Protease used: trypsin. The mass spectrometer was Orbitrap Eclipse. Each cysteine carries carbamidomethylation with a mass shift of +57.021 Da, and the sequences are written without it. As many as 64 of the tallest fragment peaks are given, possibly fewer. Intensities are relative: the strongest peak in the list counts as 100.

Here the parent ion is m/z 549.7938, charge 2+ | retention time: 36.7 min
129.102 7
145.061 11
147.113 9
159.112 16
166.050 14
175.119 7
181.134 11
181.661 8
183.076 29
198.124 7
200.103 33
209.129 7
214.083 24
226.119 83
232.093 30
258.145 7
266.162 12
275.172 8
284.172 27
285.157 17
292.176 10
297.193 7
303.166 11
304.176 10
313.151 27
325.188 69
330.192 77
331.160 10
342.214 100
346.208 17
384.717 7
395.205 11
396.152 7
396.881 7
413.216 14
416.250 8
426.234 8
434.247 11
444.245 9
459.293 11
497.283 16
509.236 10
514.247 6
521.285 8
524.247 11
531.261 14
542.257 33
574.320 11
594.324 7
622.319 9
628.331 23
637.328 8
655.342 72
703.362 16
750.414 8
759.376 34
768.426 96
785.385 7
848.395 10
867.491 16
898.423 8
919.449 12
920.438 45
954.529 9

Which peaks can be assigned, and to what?
147.113 is y_1, 284.172 is y_2, 413.216 is y_3, 542.257 is y_4, 655.342 is y_5, 768.426 is y_6, 384.717 is y_6^2, 867.491 is y_7, 434.247 is y_7^2, 954.529 is y_8, 145.061 is b_2, 232.093 is b_3, 331.160 is b_4, 444.245 is b_5, 129.102 is y_1-H2O, 266.162 is y_2-H2O, 395.205 is y_3-H2O, 524.247 is y_4-H2O, 637.328 is y_5-H2O, 750.414 is y_6-H2O, 214.083 is b_3-H2O, 313.151 is b_4-H2O, 426.234 is b_5-H2O, 303.166 is a_4, 416.250 is a_5, 396.152 is int EEH, 509.236 is int IEEH

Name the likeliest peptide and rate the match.
#1 SGSVLIEEHK - confident, 99%